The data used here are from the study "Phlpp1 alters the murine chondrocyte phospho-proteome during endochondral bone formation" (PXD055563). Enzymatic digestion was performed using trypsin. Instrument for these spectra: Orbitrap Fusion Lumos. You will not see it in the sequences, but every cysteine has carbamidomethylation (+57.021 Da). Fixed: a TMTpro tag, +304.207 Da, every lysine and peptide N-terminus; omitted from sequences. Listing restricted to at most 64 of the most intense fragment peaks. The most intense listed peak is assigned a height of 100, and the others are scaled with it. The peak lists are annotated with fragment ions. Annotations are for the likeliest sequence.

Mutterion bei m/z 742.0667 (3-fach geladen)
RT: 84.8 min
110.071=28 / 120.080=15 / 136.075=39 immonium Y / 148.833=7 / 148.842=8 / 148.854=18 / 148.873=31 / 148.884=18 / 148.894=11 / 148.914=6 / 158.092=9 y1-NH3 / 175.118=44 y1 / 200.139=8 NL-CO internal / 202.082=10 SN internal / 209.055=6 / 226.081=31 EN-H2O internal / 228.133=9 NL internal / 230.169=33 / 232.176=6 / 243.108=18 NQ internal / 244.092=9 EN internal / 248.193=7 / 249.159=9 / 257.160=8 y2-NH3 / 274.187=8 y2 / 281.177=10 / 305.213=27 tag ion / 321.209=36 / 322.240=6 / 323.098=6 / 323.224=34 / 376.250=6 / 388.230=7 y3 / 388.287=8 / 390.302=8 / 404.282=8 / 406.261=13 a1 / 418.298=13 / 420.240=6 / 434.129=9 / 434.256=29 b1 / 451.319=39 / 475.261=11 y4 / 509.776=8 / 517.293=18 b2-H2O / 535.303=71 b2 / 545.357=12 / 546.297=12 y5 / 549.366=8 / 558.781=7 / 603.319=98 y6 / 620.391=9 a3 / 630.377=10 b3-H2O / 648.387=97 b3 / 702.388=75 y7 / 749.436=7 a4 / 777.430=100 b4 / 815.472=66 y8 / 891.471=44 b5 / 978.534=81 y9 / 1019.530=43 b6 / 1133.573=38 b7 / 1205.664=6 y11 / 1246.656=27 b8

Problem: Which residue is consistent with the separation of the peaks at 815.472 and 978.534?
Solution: The two peaks differ by 163.062; this matches tyrosine (Y), residue mass 163.063.

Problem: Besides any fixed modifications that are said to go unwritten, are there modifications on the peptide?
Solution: None.

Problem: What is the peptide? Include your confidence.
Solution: ETLENQNLYLVGASNVR - 99%

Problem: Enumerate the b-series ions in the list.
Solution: b1, b2, b3, b4, b5, b6, b7 and b8.